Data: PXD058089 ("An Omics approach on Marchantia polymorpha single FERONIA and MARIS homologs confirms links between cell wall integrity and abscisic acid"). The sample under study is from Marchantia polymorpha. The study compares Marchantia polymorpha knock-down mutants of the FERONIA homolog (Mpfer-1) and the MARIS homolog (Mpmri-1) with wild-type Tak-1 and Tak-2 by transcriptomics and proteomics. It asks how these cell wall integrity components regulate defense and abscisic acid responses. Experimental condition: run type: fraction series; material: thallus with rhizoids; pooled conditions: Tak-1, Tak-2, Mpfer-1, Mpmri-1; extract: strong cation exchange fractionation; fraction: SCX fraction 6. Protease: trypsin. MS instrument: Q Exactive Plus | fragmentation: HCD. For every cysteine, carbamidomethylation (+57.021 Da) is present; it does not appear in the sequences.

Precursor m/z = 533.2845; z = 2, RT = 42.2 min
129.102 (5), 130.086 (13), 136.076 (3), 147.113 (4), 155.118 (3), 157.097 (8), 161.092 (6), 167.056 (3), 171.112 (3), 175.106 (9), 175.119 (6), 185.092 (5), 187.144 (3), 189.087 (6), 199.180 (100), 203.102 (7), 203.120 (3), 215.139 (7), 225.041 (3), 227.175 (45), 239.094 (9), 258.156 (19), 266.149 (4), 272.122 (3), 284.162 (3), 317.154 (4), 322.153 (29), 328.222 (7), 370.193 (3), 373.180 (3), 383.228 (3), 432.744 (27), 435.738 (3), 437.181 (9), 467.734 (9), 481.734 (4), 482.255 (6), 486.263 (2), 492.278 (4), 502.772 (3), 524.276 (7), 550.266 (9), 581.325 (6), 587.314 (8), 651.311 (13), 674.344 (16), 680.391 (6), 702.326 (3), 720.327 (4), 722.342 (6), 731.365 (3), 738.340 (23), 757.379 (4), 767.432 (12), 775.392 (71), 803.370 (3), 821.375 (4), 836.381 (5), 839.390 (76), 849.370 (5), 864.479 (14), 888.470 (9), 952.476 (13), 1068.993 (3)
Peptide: ILTSTIDM(ox)R, near certain, 99%
PTMs: oxidation on M8
Formula: C44H80N12O16S
Share of listed intensity explained: 70%
Backbone bonds with an ion: 8 of 8
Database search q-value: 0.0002
From protein: DNA/RNA-binding protein Alba-like domain-containing protein (AXG93_1660s1310, A0A176VSQ9)
Location: 86-94
Organism: Marchantia polymorpha
Annotated peaks: a2 (199.18) | y7 (839.39) | y7-64 (775.39) | b2 (227.18) | y2 (322.15) | y6 (738.34) | y2-64 (258.16) | y6-64 (674.34) | y5 (651.31) | y8 (952.48) | y8-18(2+) (467.73) | y4 (550.27) | y3 (437.18) | y5-64 (587.31) | parent-18(2+) (524.28) | int LT (215.14) | b3 (328.22) | int TS (189.09) | y1 (175.12) | int TS-28 (161.09) | y5-18(2+) (317.15) | y7-18 (821.38) | y6-18 (720.33) | int LT-28 (187.14) | y3-64 (373.18) | y4-64 (486.26)